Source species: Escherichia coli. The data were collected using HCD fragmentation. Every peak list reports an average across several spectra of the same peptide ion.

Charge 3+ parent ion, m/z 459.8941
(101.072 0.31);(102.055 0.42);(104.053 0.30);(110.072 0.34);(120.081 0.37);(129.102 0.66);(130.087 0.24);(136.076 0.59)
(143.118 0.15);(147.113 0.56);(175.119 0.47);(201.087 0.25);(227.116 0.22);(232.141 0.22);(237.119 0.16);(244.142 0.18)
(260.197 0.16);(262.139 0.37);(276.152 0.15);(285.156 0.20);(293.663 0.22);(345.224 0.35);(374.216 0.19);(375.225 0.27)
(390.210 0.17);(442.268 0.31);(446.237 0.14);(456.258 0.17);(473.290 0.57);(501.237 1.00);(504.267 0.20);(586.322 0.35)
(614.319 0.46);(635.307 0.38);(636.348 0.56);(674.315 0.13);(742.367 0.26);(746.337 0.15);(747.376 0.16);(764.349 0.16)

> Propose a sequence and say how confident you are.
SREQLEMEIDK
Confidence in the match: 0.99
Alternative assignments: none close

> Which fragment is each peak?
mz,ion
101.072,Imm-Q
102.055,Imm-E
104.053,Imm-M
129.102,y1-H2O
130.087,y1-NH3
147.113,y1
227.116,b2-NH3
244.142,b2
262.139,y2
375.225,y3
501.237,b4
504.267,y4
586.322,a5
614.319,b5
635.307,y5
746.337,y6-H2O
764.349,y6

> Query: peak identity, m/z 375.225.
At m/z 375.225 the ion is y3, which denotes the last 3 residues (IDK), charge 1+.